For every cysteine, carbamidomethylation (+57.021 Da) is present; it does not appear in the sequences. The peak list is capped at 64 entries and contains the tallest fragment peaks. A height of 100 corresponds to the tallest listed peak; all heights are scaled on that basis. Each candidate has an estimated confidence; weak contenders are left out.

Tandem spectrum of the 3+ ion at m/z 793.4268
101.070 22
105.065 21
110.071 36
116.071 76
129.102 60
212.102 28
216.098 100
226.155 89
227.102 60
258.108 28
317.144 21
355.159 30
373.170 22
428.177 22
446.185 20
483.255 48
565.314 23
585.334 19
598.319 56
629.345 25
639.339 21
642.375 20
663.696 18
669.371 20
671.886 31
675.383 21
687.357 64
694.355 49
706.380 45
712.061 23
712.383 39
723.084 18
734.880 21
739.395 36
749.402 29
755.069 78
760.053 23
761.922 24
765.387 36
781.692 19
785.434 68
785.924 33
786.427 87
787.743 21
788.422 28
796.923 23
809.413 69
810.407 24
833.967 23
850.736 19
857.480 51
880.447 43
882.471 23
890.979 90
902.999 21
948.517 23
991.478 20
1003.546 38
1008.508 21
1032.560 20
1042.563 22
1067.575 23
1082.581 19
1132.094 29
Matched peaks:
mz,ion
101.07,imm Q
116.07,y1
212.10,internal PN
216.10,b2
226.16,internal PK
227.10,y2-H2O
258.11,internal QE
317.14,b3
355.16,y3-H2O
373.17,y3
428.18,b4-H2O
446.19,b4
483.26,y4-H2O
565.31,b11++
598.32,y5
629.35,b12++
687.36,b6
694.36,y6-H2O
785.43,b15++
786.43,b7
787.74,precursor-NH3+++
788.42,y15-NH3++
796.92,y15++
809.41,y7
833.97,b16++
857.48,b8
880.45,y8
882.47,b17-NH3++
890.98,b17++
903.00,y17++
991.48,y9-NH3
1003.55,b19++
1008.51,y9
1067.58,b20++
1132.09,b21++
ID: SQTEKLVAGKSQIQAPNPKQEP (0.99)
PTMs: none; Molecular formula: C102H172N30O35; Theoretical neutral mass: 2377.2601 Da; Precursor mass error: -0.7 ppm; Backbone bonds with an ion: 17 of 21; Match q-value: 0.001; Protein: Semenogelin-1 (SEMG1, P04279); Residues: 376-397; Precursor neutral mass: 2377.259 Da; Residues whose order the peaks leave open: S1-Q2, G9-S11, P18-K19

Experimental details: The sample derives from Homo sapiens. The enzyme used for digestion was chymotrypsin. These spectra were measured on Orbitrap Fusion Lumos.